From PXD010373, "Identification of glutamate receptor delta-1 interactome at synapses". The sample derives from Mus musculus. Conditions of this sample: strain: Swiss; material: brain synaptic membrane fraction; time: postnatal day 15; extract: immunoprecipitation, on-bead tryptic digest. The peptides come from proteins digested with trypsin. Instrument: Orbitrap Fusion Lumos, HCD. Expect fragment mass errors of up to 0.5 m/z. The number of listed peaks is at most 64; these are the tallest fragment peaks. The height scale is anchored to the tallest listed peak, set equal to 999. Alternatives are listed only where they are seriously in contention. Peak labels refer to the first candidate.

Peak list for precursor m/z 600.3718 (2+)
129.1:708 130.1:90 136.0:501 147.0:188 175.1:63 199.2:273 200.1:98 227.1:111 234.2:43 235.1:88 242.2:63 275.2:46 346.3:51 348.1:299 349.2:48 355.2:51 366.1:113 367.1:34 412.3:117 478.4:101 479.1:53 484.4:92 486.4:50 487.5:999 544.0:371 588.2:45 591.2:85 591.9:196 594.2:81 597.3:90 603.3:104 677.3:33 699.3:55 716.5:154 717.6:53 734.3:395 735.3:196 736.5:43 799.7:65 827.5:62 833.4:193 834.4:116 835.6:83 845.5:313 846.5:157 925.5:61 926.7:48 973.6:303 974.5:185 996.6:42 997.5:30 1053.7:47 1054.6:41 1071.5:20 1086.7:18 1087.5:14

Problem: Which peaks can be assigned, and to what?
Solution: 129.1: y1-H2O+, 147.0: y1+, 199.2: a2+, 227.1: b2+, 275.2: y2+, 346.3: y3+, 355.2: b3+, 478.4: y8-H2O++, 484.4: b4+, 487.5: y8++, 544.0: y9++, 591.2: p-H2O++, 597.3: b5+, 603.3: y5+, 699.3: y6-NH3+, 716.5: y6+, 717.6: y6+ M+1, 827.5: y7-H2O+, 845.5: y7+, 846.5: y7+ M+1, 925.5: b8+, 973.6: y8+, 974.5: y8+ M+1, 1053.7: b9+, 1086.7: y9+, 1087.5: y9+ M+1

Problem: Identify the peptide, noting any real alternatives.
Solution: LLKEIQEAKK
ID confidence: high, 99%

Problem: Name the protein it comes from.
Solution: Rho guanine nucleotide exchange factor 12 (Arhgef12, Q8R4H2), residues 235 to 244.